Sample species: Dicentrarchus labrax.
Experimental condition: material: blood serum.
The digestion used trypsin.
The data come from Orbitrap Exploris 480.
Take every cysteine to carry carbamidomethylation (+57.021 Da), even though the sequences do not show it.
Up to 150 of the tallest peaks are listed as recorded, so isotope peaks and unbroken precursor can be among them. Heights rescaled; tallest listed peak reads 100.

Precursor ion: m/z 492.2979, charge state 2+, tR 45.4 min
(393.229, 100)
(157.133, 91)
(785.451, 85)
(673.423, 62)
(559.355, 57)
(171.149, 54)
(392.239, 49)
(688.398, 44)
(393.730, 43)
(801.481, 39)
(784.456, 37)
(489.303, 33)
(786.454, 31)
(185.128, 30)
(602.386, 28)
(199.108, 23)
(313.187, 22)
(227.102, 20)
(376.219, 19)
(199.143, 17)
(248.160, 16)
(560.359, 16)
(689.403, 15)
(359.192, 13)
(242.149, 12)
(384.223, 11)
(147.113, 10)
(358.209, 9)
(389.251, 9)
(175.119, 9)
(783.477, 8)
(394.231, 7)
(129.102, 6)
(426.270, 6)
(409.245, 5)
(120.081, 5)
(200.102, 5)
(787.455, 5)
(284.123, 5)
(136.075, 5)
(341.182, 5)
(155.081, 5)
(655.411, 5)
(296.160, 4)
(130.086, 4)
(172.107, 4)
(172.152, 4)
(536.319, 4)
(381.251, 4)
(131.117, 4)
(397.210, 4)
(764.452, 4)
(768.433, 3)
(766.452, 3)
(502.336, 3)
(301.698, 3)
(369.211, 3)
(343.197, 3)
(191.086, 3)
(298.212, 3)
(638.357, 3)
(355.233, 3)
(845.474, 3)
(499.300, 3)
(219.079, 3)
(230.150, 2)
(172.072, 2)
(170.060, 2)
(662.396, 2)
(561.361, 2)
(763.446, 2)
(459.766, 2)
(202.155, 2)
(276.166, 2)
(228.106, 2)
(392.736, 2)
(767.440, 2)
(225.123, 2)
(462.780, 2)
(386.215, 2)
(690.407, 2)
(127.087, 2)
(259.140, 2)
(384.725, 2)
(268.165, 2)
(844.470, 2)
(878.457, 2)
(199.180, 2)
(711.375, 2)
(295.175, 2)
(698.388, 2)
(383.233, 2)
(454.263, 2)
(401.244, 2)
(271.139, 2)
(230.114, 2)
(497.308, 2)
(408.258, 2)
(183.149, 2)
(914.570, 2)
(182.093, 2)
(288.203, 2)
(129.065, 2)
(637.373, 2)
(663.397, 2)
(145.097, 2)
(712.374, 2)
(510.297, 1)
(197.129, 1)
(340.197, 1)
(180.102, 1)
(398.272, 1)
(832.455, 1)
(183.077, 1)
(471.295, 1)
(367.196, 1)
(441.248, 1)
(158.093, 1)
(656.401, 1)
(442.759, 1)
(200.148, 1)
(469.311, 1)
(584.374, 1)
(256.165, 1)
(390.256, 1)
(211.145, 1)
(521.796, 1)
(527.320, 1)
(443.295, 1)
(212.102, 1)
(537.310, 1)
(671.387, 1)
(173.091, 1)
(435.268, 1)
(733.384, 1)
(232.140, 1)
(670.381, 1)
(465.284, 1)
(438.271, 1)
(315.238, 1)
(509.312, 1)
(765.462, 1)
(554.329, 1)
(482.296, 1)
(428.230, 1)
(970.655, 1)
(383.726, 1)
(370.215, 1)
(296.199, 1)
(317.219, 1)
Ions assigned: y1 = 175.119; y2 = 276.166; y3 = 389.251; y4 = 502.336; y5 = 559.355; y6 = 688.398; y7 = 785.451; y7^2 = 393.229; y8^2 = 442.759; b2 = 199.143; b3 = 296.199; y1-NH3 = 158.093; y2-NH3 = 259.140; y6-H2O = 670.381; y7-H2O = 767.440; y7-H2O^2 = 384.223; a2 = 171.149; int. PEG = 284.123; int. PEGI = 397.210; a2 isotope = 172.152; b2 isotope = 200.148; y7-H2O^2 isotope = 384.725; y3 isotope = 390.256; y7^2 isotope = 393.730; y7^2 2nd isotope = 394.231; y5 isotope = 560.359; y5 2nd isotope = 561.361; y6 isotope = 689.403; y6 2nd isotope = 690.407; y7 isotope = 786.454; y7 2nd isotope = 787.455
Peptide matches: {"VVPEGILTR": "99%"}
Modified residues: none; Theoretical neutral mass: 982.5811 Da; Explained intensity: 42%; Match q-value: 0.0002; Source protein: Complement component c3-1 (C3, F8R8R0); Location: 921-929; Organism: Dicentrarchus labrax; Residues the ladder does not order: none